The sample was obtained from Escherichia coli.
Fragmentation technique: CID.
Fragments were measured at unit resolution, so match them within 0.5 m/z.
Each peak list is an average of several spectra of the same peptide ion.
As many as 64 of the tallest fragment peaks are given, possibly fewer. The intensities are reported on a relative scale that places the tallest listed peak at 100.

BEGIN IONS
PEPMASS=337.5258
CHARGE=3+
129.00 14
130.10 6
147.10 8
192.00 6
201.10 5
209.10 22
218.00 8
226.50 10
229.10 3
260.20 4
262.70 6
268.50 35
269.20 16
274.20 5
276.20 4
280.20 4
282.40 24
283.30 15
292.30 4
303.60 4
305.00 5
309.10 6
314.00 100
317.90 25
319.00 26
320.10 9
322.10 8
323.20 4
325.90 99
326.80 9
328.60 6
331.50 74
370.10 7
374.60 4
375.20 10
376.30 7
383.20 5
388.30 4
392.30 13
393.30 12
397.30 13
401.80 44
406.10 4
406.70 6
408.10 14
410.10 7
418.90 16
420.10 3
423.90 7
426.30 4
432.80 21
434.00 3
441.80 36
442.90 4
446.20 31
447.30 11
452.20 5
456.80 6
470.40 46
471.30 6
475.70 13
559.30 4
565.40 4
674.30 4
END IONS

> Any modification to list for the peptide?
Modifications to report: none.

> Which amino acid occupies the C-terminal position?
That is lysine (K).

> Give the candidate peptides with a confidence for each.
* AHKDLDLAK: 0.99

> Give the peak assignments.
129.00,y1-H2O
147.10,y1
209.10,b2
218.00,y2
226.50,b4++
268.50,y7+++
280.20,y5++
314.00,y8+++
397.30,b7++
401.80,y7++
432.80,b8++
446.20,y4
447.30,y4 M+1
452.20,b4
470.40,y8++
559.30,y5
565.40,b5
674.30,y6

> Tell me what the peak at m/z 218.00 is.
For m/z 218.00, the assignment is y2: the last 2 residues (AK), charge 1+.

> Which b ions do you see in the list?
b2, b4, b5, b7 and b8.

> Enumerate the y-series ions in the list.
y1, y2, y4, y5, y6, y7 and y8.